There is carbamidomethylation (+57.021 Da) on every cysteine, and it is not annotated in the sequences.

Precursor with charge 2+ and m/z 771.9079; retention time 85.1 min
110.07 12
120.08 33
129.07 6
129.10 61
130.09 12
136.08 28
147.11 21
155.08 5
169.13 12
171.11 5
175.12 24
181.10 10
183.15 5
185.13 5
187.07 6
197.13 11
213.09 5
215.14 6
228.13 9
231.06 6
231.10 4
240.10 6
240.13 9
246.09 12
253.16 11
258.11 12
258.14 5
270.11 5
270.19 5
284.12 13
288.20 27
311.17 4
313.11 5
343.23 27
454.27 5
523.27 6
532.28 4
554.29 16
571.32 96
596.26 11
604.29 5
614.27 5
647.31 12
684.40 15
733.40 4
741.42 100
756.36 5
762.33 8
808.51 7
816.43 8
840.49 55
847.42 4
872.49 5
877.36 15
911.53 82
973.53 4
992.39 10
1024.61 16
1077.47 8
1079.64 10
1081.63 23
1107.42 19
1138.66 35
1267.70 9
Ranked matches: {"SSTEGGLAVGIPGEIR": "99%"}
PTMs: none | Molecular formula: C65H111N19O24 | Calculated monoisotopic mass: 1541.8049 Da | Precursor error: -2.4 ppm | Intensity explained: 56% | Measured neutral mass: 1541.801 Da | Stretches of unproven order: S1-T3, P12-E14
Fragment assignments: y(1) +R 175.12, y(2) +I 288.20, y(5) +PGE 571.32, y(6) +I 684.40, y(7) +G 741.42, y(8) +V 840.49, y(9) +A 911.53, y(10) +L 1024.61, y(11) +G 1081.63, y(12) +G 1138.66, y(13) +E 1267.70, y(2)-H2O 270.19, y(5)-NH3 554.29, b(3)-H2O 258.11, b(7)-H2O 614.27, internal PG 155.08, internal GL 171.11, internal LA 185.13, internal EG 187.07, internal TE-H2O 213.09, internal GGL 228.13, internal TE 231.10, internal PGE 284.12

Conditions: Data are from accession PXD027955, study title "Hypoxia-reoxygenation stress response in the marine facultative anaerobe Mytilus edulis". Sample species: Mytilus edulis. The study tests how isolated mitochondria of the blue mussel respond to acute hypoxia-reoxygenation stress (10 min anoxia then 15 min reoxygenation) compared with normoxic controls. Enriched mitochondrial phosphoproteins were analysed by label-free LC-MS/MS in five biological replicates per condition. Recorded for this sample: material: digestive gland mitochondria; extract: phosphoprotein enrichment; treatment: hypoxia-reoxygenation (10 min anoxia, 15 min reoxygenation). Enzyme: trypsin. The measurements were made on Q Exactive.